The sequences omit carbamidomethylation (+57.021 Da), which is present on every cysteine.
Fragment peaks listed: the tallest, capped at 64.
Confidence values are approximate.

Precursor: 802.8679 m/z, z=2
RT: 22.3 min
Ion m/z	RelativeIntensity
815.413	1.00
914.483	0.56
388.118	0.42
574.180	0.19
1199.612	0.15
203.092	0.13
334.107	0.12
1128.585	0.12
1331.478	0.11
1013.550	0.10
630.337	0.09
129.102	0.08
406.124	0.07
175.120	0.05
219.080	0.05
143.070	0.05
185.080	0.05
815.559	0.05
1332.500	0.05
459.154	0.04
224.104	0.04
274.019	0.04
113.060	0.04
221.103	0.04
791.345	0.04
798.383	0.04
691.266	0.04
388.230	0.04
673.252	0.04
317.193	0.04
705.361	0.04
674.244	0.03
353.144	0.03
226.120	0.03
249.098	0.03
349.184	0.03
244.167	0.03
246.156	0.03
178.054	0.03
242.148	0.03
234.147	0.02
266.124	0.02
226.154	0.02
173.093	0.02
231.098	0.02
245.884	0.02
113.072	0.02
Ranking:
  EEM(+15.99)ADVVGQQNAAAR: 99%
Mods: oxidation on M3
Calculated monoisotopic mass: 1603.7260 Da
Matched intensity: 74%
Bond coverage: 10 of 14
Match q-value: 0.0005
Order not fixed by the main ion series: E1-M3, G8-Q9, Q10-N11
Ion assignments: y(1) 175.12, internal-M(+15.99)A 219.08, a(2) 231.10, y(2) 246.16, y(3) 317.19, internal-M(+15.99)AD 334.11, b(3)-H2O 388.12, y(4) 388.23, b(3) 406.12, b(4)-H2O 459.15, b(5)-H2O 574.18, y(6) 630.34, b(6)-H2O 673.25, b(6) 691.27, y(8)-NH3 798.38, y(8) 815.41, y(9) 914.48, y(10) 1013.55, y(11) 1128.59, y(12) 1199.61

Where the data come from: Protease for the digest: trypsin. Which instrument and fragmentation? Q Exactive HF and HCD.